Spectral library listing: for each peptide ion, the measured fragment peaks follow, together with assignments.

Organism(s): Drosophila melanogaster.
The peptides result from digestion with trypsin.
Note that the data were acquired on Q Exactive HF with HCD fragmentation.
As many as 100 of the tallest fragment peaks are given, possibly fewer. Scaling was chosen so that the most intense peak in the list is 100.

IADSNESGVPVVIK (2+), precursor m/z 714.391
[101.071, 9],
[102.056, 7] (immonium E),
[110.072, 60],
[120.081, 30],
[126.165, 5],
[126.204, 6],
[126.214, 7],
[129.102, 24] (y1-H2O),
[130.086, 22] (y1-NH3),
[136.076, 23],
[147.112, 50] (y1),
[157.133, 39] (a2),
[169.134, 6],
[171.112, 12],
[175.119, 12],
[181.096, 6],
[183.112, 5],
[183.150, 6],
[185.128, 35] (b2),
[185.165, 5],
[186.088, 7],
[191.117, 8],
[197.129, 27],
[199.108, 19],
[201.123, 10],
[203.066, 7],
[209.103, 22],
[211.143, 7],
[215.139, 10],
[218.492, 77],
[218.519, 62],
[219.113, 7],
[221.128, 7],
[233.163, 7],
[235.119, 11],
[242.185, 5] (y2-H2O),
[243.133, 7],
[244.092, 7],
[244.165, 32],
[260.197, 31] (y2),
[274.253, 7],
[276.102, 7],
[294.181, 6],
[296.196, 25] (internal VPV),
[300.154, 28] (b3),
[316.177, 6],
[327.194, 6],
[358.209, 6],
[359.265, 28] (y3),
[367.196, 6],
[387.191, 6] (b4),
[409.280, 8] (internal PVVI),
[429.331, 5],
[429.344, 5],
[429.417, 9],
[438.195, 5],
[472.279, 9],
[473.229, 5],
[484.206, 6] (b5-NH3),
[501.238, 6] (b5),
[504.257, 9],
[539.317, 6],
[555.388, 100] (y5),
[569.256, 6],
[571.257, 5],
[613.248, 6] (b6-NH3),
[652.402, 6],
[658.297, 41],
[705.910, 19],
[711.478, 33] (y7),
[796.362, 8],
[798.513, 62] (y8),
[859.454, 5],
[869.463, 7],
[883.391, 20],
[898.428, 21],
[909.554, 7] (y9-H2O),
[909.771, 5],
[927.557, 17] (y9),
[928.539, 6],
[969.477, 9],
[970.431, 37],
[971.422, 9],
[1041.595, 21] (y10),
[1056.713, 6],
[1095.635, 7],
[1103.581, 6],
[1117.494, 40],
[1128.630, 8] (y11),
[1185.596, 6],
[1218.552, 52],
[1243.656, 12] (y12),
[1315.588, 9]
Confidence: high